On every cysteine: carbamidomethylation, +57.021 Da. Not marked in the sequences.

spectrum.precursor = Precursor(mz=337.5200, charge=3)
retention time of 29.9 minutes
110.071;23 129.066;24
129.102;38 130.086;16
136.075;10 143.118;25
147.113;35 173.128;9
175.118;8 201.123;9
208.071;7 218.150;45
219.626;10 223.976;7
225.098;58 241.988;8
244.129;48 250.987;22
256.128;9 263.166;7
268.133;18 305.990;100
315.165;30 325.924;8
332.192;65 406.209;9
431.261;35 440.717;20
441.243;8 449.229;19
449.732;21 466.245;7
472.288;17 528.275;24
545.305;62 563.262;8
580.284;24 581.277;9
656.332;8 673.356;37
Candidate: LSHGANVNAK
Chance of being right: 90%
PTMs: none
Monoisotopic mass: 1009.5305 Da
Intensity explained: 65%
Organism: Homo sapiens
Precursor neutral mass: 1009.538 Da
Peak assignments: Imm-H at 110.071 | internal-GA at 129.066 | y1-H2O at 129.102 | y1-NH3 at 130.086 | y1 at 147.113 | a2 at 173.128 | b2 at 201.123 | y2 at 218.150 | internal-SH at 225.098 | y3-NH3 at 315.165 | y3 at 332.192 | y4 at 431.261 | y9-NH3++ at 440.717 | y9++ at 449.229 | y9++ 13C at 449.732 | b5 at 466.245 | y5-NH3 at 528.275 | y5 at 545.305 | b6-NH3 at 563.262 | b6 at 580.284 | y7-NH3 at 656.332 | y7 at 673.356

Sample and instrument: Species sampled: Homo sapiens. Fragmentation: HCD.